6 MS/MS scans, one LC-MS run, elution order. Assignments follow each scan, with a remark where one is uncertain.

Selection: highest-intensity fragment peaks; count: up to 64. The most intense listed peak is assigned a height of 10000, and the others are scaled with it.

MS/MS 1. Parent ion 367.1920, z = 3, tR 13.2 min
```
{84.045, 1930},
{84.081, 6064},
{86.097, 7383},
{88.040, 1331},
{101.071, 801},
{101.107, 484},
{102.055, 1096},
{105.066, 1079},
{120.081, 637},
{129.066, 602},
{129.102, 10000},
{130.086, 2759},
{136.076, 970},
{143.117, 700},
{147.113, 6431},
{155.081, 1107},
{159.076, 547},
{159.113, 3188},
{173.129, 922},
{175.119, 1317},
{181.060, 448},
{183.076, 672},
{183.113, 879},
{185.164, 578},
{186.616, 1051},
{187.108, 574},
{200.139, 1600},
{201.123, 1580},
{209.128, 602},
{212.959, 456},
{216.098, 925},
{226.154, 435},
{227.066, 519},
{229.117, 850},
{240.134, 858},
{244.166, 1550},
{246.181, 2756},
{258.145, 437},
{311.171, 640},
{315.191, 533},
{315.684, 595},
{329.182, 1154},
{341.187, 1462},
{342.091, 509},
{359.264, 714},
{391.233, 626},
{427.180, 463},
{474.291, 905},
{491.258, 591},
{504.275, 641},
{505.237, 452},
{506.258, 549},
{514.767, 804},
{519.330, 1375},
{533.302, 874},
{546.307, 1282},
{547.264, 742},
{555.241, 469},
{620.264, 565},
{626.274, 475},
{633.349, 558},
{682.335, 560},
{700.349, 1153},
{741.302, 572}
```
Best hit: AKEAQ(-nh3)DDLVK (confidence 0.70)
Neutral mass: 1098.554 Da
Assignments:
```
{84.045, 1930} <imm(E-18)>,
{84.081, 6064} <imm(K-17)>,
{86.097, 7383} <imm(L/I)>,
{88.040, 1331} <imm(D)>,
{101.071, 801} <unknown>,
{101.107, 484} <imm(K)>,
{102.055, 1096} <imm(E)>,
{105.066, 1079} <unknown>,
{120.081, 637} <unknown>,
{129.066, 602} <unknown>,
{129.102, 10000} <y1-18>,
{130.086, 2759} <y1-17>,
{136.076, 970} <unknown>,
{143.117, 700} <unknown>,
{147.113, 6431} <y1>,
{155.081, 1107} <unknown>,
{159.076, 547} <unknown>,
{159.113, 3188} <unknown>,
{173.129, 922} <unknown>,
{175.119, 1317} <unknown>,
{181.060, 448} <unknown>,
{183.076, 672} <unknown>,
{183.113, 879} <b2-17>,
{185.164, 578} <unknown>,
{186.616, 1051} <unknown>,
{187.108, 574} <unknown>,
{200.139, 1600} <b2>,
{201.123, 1580} <unknown>,
{209.128, 602} <unknown>,
{212.959, 456} <unknown>,
{216.098, 925} <unknown>,
{226.154, 435} <unknown>,
{227.066, 519} <unknown>,
{229.117, 850} <unknown>,
{240.134, 858} <unknown>,
{244.166, 1550} <unknown>,
{246.181, 2756} <y2>,
{258.145, 437} <unknown>,
{311.171, 640} <b3-18>,
{315.191, 533} <unknown>,
{315.684, 595} <unknown>,
{329.182, 1154} <b3>,
{341.187, 1462} <unknown>,
{342.091, 509} <int(Q(-nh3)DD)>,
{359.264, 714} <y3>,
{391.233, 626} <unknown>,
{427.180, 463} <unknown>,
{474.291, 905} <y4>,
{491.258, 591} <unknown>,
{504.275, 641} <unknown>,
{505.237, 452} <unknown>,
{506.258, 549} <y9-17^2>,
{514.767, 804} <y9^2>,
{519.330, 1375} <unknown>,
{533.302, 874} <unknown>,
{546.307, 1282} <unknown>,
{547.264, 742} <unknown>,
{555.241, 469} <unknown>,
{620.264, 565} <unknown>,
{626.274, 475} <b6>,
{633.349, 558} <unknown>,
{682.335, 560} <y6-18>,
{700.349, 1153} <y6>,
{741.302, 572} <b7>
```

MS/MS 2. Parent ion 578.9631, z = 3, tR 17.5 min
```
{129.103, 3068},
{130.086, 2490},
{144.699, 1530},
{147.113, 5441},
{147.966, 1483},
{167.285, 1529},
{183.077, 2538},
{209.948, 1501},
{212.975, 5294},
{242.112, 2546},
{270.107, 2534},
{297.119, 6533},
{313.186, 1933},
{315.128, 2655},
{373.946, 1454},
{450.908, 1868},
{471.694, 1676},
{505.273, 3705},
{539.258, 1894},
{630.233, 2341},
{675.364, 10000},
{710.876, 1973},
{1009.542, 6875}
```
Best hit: EANAPGSVP(ox)GGRPSPPTK (confidence 0.30)
Neutral mass: 1733.867 Da
Assignments:
```
{129.103, 3068} <y1-18>,
{130.086, 2490} <y1-17>,
{144.699, 1530} <unknown>,
{147.113, 5441} <y1>,
{147.966, 1483} <unknown>,
{167.285, 1529} <unknown>,
{183.077, 2538} <b2-18>,
{209.948, 1501} <unknown>,
{212.975, 5294} <unknown>,
{242.112, 2546} <int(PGS)>,
{270.107, 2534} <unknown>,
{297.119, 6533} <b3-18>,
{313.186, 1933} <unknown>,
{315.128, 2655} <b3>,
{373.946, 1454} <unknown>,
{450.908, 1868} <unknown>,
{471.694, 1676} <unknown>,
{505.273, 3705} <y10^2>,
{539.258, 1894} <unknown>,
{630.233, 2341} <unknown>,
{675.364, 10000} <y14^2>,
{710.876, 1973} <y15^2>,
{1009.542, 6875} <y10>
```

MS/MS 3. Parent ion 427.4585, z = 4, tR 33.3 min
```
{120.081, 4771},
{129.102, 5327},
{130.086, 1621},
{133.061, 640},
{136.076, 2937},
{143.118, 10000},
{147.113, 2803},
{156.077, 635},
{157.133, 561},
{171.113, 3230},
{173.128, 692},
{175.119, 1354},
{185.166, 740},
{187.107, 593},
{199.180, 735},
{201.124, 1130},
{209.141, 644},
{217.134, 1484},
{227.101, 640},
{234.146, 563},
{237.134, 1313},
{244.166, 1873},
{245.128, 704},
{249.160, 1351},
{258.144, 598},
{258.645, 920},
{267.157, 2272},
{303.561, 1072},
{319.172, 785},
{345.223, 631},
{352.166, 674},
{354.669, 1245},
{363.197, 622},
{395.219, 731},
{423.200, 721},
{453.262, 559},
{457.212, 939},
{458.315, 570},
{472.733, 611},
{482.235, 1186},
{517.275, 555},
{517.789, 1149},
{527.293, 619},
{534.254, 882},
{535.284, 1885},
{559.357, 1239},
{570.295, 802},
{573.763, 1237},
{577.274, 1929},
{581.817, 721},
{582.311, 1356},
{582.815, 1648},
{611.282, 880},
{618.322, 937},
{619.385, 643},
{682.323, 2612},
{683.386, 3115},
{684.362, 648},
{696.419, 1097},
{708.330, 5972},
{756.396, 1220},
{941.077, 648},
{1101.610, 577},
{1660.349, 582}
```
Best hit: AVKN(deam)FSDVHPEYGSR (confidence 0.90)
Chemical formula: C75H111N21O25
Bonds covered: 9 of 14
Neutral mass: 1705.805 Da
Assignments:
```
{120.081, 4771} <imm(F)>,
{129.102, 5327} <unknown>,
{130.086, 1621} <unknown>,
{133.061, 640} <unknown>,
{136.076, 2937} <imm(Y)>,
{143.118, 10000} <a2>,
{147.113, 2803} <unknown>,
{156.077, 635} <unknown>,
{157.133, 561} <unknown>,
{171.113, 3230} <b2>,
{173.128, 692} <unknown>,
{175.119, 1354} <y1>,
{185.166, 740} <unknown>,
{187.107, 593} <unknown>,
{199.180, 735} <unknown>,
{201.124, 1130} <unknown>,
{209.141, 644} <unknown>,
{217.134, 1484} <unknown>,
{227.101, 640} <unknown>,
{234.146, 563} <unknown>,
{237.134, 1313} <unknown>,
{244.166, 1873} <unknown>,
{245.128, 704} <unknown>,
{249.160, 1351} <unknown>,
{258.144, 598} <unknown>,
{258.645, 920} <unknown>,
{267.157, 2272} <unknown>,
{303.561, 1072} <unknown>,
{319.172, 785} <y3>,
{345.223, 631} <unknown>,
{352.166, 674} <unknown>,
{354.669, 1245} <y6^2>,
{363.197, 622} <unknown>,
{395.219, 731} <unknown>,
{423.200, 721} <y7^2>,
{453.262, 559} <unknown>,
{457.212, 939} <unknown>,
{458.315, 570} <unknown>,
{472.733, 611} <y8^2>,
{482.235, 1186} <y4>,
{517.275, 555} <unknown>,
{517.789, 1149} <unknown>,
{527.293, 619} <unknown>,
{534.254, 882} <unknown>,
{535.284, 1885} <unknown>,
{559.357, 1239} <unknown>,
{570.295, 802} <unknown>,
{573.763, 1237} <y10^2>,
{577.274, 1929} <unknown>,
{581.817, 721} <unknown>,
{582.311, 1356} <unknown>,
{582.815, 1648} <unknown>,
{611.282, 880} <y5>,
{618.322, 937} <unknown>,
{619.385, 643} <unknown>,
{682.323, 2612} <unknown>,
{683.386, 3115} <unknown>,
{684.362, 648} <unknown>,
{696.419, 1097} <unknown>,
{708.330, 5972} <y6>,
{756.396, 1220} <unknown>,
{941.077, 648} <unknown>,
{1101.610, 577} <unknown>,
{1660.349, 582} <unknown>
```

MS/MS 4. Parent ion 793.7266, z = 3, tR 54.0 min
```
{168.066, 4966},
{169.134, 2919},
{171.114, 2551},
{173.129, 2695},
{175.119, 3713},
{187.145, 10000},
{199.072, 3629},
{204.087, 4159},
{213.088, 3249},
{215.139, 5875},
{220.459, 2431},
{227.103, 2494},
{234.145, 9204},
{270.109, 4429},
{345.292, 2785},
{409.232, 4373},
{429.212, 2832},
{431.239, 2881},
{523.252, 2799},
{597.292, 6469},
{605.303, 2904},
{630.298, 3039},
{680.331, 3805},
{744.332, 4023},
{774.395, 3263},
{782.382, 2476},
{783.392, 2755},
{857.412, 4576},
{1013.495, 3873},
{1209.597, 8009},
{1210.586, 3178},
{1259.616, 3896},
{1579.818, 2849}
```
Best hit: TIIDKSSENGVDYVIM(ox)GMPHR with an M+1 precursor (confidence 0.85); alternatively TIIDKSSENGVDYVIMGM(ox)PHR with an M+1 precursor (confidence 0.05)
Same sequence; the site is what is uncertain.
Chemical formula: C101H164N28O34S2
Bonds covered: 8 of 20
Neutral mass: 2378.158 Da (M+1 peak)
Assignments for the leading candidate:
```
{168.066, 4966} <unknown>,
{169.134, 2919} <unknown>,
{171.114, 2551} <unknown>,
{173.129, 2695} <unknown>,
{175.119, 3713} <y1>,
{187.145, 10000} <a2>,
{199.072, 3629} <unknown>,
{204.087, 4159} <unknown>,
{213.088, 3249} <unknown>,
{215.139, 5875} <b2>,
{220.459, 2431} <unknown>,
{227.103, 2494} <unknown>,
{234.145, 9204} <unknown>,
{270.109, 4429} <unknown>,
{345.292, 2785} <unknown>,
{409.232, 4373} <y3>,
{429.212, 2832} <y7^2>,
{431.239, 2881} <unknown>,
{523.252, 2799} <b10^2>,
{597.292, 6469} <y5>,
{605.303, 2904} <unknown>,
{630.298, 3039} <b12^2>,
{680.331, 3805} <y6-64>,
{744.332, 4023} <y6>,
{774.395, 3263} <unknown>,
{782.382, 2476} <unknown>,
{783.392, 2755} <unknown>,
{857.412, 4576} <y7>,
{1013.495, 3873} <unknown>,
{1209.597, 8009} <unknown>,
{1210.586, 3178} <unknown>,
{1259.616, 3896} <b12>,
{1579.818, 2849} <unknown>
```

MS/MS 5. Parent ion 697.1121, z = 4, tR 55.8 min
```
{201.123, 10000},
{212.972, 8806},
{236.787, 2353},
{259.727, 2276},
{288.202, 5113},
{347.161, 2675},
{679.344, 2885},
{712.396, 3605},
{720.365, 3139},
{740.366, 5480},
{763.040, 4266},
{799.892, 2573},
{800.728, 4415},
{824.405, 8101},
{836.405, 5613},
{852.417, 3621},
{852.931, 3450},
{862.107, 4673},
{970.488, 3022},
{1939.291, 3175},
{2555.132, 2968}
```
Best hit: SLLALEAFHVSHPC(pam)RQPDTPPELR with an M+1 precursor (confidence 0.90)
Chemical formula: C123H194N36O36S
Bonds covered: 9 of 23
Neutral mass: 2784.419 Da (M+1 peak)
Assignments:
```
{201.123, 10000} <b2>,
{212.972, 8806} <unknown>,
{236.787, 2353} <unknown>,
{259.727, 2276} <unknown>,
{288.202, 5113} <y2>,
{347.161, 2675} <unknown>,
{679.344, 2885} <unknown>,
{712.396, 3605} <y6>,
{720.365, 3139} <unknown>,
{740.366, 5480} <y12^2>,
{763.040, 4266} <y19^3>,
{799.892, 2573} <y13-18^2>,
{800.728, 4415} <y20^3>,
{824.405, 8101} <y21^3>,
{836.405, 5613} <unknown>,
{852.417, 3621} <y14^2>,
{852.931, 3450} <unknown>,
{862.107, 4673} <y22^3>,
{970.488, 3022} <y16^2>,
{1939.291, 3175} <unknown>,
{2555.132, 2968} <unknown>
```

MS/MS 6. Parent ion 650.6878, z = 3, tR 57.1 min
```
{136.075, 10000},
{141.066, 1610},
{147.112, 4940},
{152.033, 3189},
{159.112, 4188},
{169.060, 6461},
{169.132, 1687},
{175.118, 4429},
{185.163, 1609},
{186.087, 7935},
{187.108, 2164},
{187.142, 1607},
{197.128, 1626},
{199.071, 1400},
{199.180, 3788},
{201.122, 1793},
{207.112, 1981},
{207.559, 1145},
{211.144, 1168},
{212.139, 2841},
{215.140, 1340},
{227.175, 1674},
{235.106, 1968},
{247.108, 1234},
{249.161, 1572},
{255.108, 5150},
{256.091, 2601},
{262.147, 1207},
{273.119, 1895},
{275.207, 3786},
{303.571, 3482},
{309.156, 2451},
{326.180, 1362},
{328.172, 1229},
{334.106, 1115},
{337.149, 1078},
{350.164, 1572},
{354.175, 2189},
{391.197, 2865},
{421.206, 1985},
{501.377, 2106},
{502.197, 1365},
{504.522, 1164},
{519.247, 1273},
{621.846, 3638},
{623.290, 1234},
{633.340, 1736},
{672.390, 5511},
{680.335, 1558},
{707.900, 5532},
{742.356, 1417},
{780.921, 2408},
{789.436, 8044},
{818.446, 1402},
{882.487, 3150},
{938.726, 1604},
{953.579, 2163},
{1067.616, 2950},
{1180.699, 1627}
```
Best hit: GQSVYAYLNSHLDLIKK with an M+1 precursor (confidence 0.99)
Chemical formula: C89H141N23O26
Bonds covered: 11 of 16
Neutral mass: 1949.042 Da (M+1 peak)
Assignments:
```
{136.075, 10000} <imm(Y)>,
{141.066, 1610} <unknown>,
{147.112, 4940} <y1>,
{152.033, 3189} <unknown>,
{159.112, 4188} <int(SV-28)>,
{169.060, 6461} <b2-17>,
{169.132, 1687} <unknown>,
{175.118, 4429} <unknown>,
{185.163, 1609} <unknown>,
{186.087, 7935} <b2>,
{187.108, 2164} <int(SV)>,
{187.142, 1607} <unknown>,
{197.128, 1626} <unknown>,
{199.071, 1400} <unknown>,
{199.180, 3788} <int(LI-28)>,
{201.122, 1793} <unknown>,
{207.112, 1981} <int(YA-28)>,
{207.559, 1145} <unknown>,
{211.144, 1168} <unknown>,
{212.139, 2841} <unknown>,
{215.140, 1340} <unknown>,
{227.175, 1674} <int(LI)>,
{235.106, 1968} <int(YA)>,
{247.108, 1234} <unknown>,
{249.161, 1572} <unknown>,
{255.108, 5150} <b3-18>,
{256.091, 2601} <b3-17>,
{262.147, 1207} <unknown>,
{273.119, 1895} <b3>,
{275.207, 3786} <y2>,
{303.571, 3482} <unknown>,
{309.156, 2451} <unknown>,
{326.180, 1362} <unknown>,
{328.172, 1229} <unknown>,
{334.106, 1115} <unknown>,
{337.149, 1078} <unknown>,
{350.164, 1572} <unknown>,
{354.175, 2189} <b4-18>,
{391.197, 2865} <int(YLN)>,
{421.206, 1985} <int(SVYA)>,
{501.377, 2106} <y4>,
{502.197, 1365} <unknown>,
{504.522, 1164} <unknown>,
{519.247, 1273} <unknown>,
{621.846, 3638} <unknown>,
{623.290, 1234} <unknown>,
{633.340, 1736} <unknown>,
{672.390, 5511} <y11^2>,
{680.335, 1558} <unknown>,
{707.900, 5532} <y12^2>,
{742.356, 1417} <unknown>,
{780.921, 2408} <y13-17^2>,
{789.436, 8044} <y13^2>,
{818.446, 1402} <unknown>,
{882.487, 3150} <y15^2>,
{938.726, 1604} <unknown>,
{953.579, 2163} <y8>,
{1067.616, 2950} <y9>,
{1180.699, 1627} <y10>
```

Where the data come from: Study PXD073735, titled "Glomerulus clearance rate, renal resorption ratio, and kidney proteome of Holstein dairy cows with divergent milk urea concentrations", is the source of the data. The sample was prepared from Bos taurus. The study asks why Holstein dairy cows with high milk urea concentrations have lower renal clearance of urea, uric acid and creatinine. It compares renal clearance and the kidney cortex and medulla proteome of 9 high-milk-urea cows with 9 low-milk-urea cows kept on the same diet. The sample: strain: German Holstein; material: kidney cortex and medulla; medium: total mixed ration, 15% crude protein. Digestion enzyme: trypsin. Data were collected on Q Exactive HF.